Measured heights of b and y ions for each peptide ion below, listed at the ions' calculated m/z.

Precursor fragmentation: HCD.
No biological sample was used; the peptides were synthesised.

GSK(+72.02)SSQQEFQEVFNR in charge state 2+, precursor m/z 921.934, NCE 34
175.12;10000 "y1"
289.16;3279 "y2"
436.23;3057 "y3"
535.30;4133 "y4"
664.34;2617 "y5"
939.47;3474 "y7"
1068.51;3193 "y8"
1196.57;3220 "y9"
1411.66;3408 "y11"
1498.69;3984 "y12"

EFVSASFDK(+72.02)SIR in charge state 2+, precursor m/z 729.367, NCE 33
175.12;2502 "y1"
277.12;4775 "b2"
288.20;349 "y2"
375.24;704 "y3"
376.19;530 "b3"
575.35;2710 "y4"
690.38;2233 "y5"
837.45;2537 "y6"
924.48;6362 "y7"
995.52;3933 "y8"
1082.55;10000 "y9"
1181.62;2930 "y10"

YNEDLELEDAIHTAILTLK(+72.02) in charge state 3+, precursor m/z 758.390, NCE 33
110.07;1074 "y1++"
278.11;10000 "b2"
407.16;1737 "b3"
522.18;1544 "b4"
635.27;508 "b5"
698.89;1254 "y12++"
755.43;2294 "y13++"
819.95;2761 "y14++"
876.49;1760 "y15++"
934.01;1351 "y16++"
998.53;2219 "y17++"
1055.55;319 "y18++"
1081.66;1169 "y9"
1396.77;1459 "y12"
1509.85;1019 "y13"
1638.89;597 "y14"

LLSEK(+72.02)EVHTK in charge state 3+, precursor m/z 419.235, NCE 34
147.11;4663 "y1"
227.18;2073 "b2"
248.16;5605 "y2"
314.21;298 "b3"
322.19;1554 "b5++"
385.22;8950 "y3"
407.23;2467 "y6++"
471.75;477 "y7++"
484.29;4883 "y4"
515.26;1074 "y8++"
613.33;7036 "y5"
813.45;10000 "y6"
942.49;1609 "y7"
1029.52;2458 "y8"

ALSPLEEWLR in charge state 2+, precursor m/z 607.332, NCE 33
175.12;1938 "y1"
185.13;5234 "b2"
272.16;1265 "b3"
288.20;626 "y2"
369.21;124 "b4"
423.23;145 "y6++"
471.76;5752 "y7++"
474.28;1764 "y3"
515.27;1188 "y8++"
603.32;3301 "y4"
732.37;8906 "y5"
845.45;6450 "y6"
926.46;184 "b8"
942.50;10000 "y7"
1029.54;7104 "y8"
1142.62;109 "y9"